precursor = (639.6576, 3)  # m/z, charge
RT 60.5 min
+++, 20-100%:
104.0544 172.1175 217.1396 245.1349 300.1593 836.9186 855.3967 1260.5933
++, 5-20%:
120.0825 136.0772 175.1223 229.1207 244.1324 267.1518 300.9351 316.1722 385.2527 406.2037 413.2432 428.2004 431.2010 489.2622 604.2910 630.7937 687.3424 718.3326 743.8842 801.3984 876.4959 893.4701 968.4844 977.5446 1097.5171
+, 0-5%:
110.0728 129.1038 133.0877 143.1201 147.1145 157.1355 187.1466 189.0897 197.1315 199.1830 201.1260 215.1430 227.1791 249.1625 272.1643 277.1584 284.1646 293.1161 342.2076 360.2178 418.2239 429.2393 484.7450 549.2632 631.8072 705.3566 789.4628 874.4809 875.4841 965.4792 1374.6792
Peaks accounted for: [(175.1223, "y_1 +R"), (418.2239, "y_3 +GW"), (489.2622, "y_4 +A"), (604.2910, "y_5 +D"), (718.3326, "y_6 +N"), (855.3967, "y_7 +H"), (428.2004, "y_7++"), (968.4844, "y_8 +L"), (484.7450, "y_8++"), (1097.5171, "y_9 +E"), (549.2632, "y_9++"), (1260.5933, "y_10 +Y"), (630.7937, "y_10++"), (687.3424, "y_11++ +I"), (743.8842, "y_12++ +I"), (801.3984, "y_13++ +D"), (836.9186, "y_14++ +A"), (245.1349, "b_2 +ML"), (316.1722, "b_3 +A"), (431.2010, "b_4 +D"), (217.1396, "a_2"), (199.1830, "int. II-CO"), (201.1260, "int. DI-CO"), (227.1791, "int. II"), (229.1207, "int. DI"), (249.1625, "int. IY-CO"), (277.1584, "int. IY"), (293.1161, "int. YE"), (300.1593, "int. LAD"), (342.2076, "int. DII"), (406.2037, "int. IYE"), (413.2432, "int. LADI"), (104.0544, "M immonium"), (110.0728, "H immonium"), (136.0772, "Y immonium")]
Ranking:
  MLADIIYELHNDAGWR (0.99)
Modifications: none; Share of listed intensity explained: 74%; Cleavages seen: 13 of 15; Source protein: CRISPR-associated endonuclease Cas9 (cas9, A0ABS7V639); Location: 1294-1309; Organism: Leuconostoc gelidum; Stretches of unproven order: M1-L2, G14-W15

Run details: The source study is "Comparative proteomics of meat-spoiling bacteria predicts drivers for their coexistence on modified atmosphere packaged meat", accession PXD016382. The sample: material: bacterial cells; medium: meat simulation medium; time: exponential growth phase. Digestion was done with trypsin. These are HCD spectra acquired on Q Exactive HF-X.